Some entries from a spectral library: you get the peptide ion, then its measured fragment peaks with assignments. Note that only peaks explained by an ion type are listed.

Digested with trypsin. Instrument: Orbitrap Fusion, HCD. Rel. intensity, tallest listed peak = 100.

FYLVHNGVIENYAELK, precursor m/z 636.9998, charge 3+
260.1965 26 y2
283.1436 100 a2
311.1385 30 b2
350.2182 13 int LVH
360.1914 41 y6-H2O++
364.1501 17 int YAE
460.2761 15 y4
623.3397 14 y5
693.8541 14 y12++
694.3558 18 y12++ 13C
737.3824 26 y6
831.4128 19 b7
866.4240 36 y7
930.4818 32 b8
979.5080 28 y8
Estimated confidence: very strong, 99%

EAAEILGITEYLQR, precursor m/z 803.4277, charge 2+
136.0754 100 imm(Y)
173.0916 17 a2
175.1185 24 y1
197.1281 12 int IT-H2O
201.0865 21 b2
215.1384 15 int IT
243.1334 11 int EI
272.1236 13 b3
383.1555 10 b4-H2O
401.1663 18 b4
809.4138 20 y6
979.5187 53 y8
1092.6010 35 y9
Estimated confidence: very strong, 99%

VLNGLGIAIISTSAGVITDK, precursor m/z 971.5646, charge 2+
185.1645 30 a2
201.1232 18 int IS
213.1592 19 b2
228.1333 29 int LN
285.1549 49 int LNG
342.1766 23 int NGLG
363.1870 31 y3
384.2241 51 b4
476.2706 36 y4
537.3021 36 b6-NH3
554.3294 18 b6
632.3609 36 y6
650.3873 19 b7-NH3
703.3953 19 y7
790.4286 19 y8
891.4770 21 y9
978.5062 77 y10
1091.5916 89 y11
1204.6775 49 y12
1275.7123 100 y13
1445.8162 61 y15
1449.8281 18 b16-NH3
Estimated confidence: very strong, 99%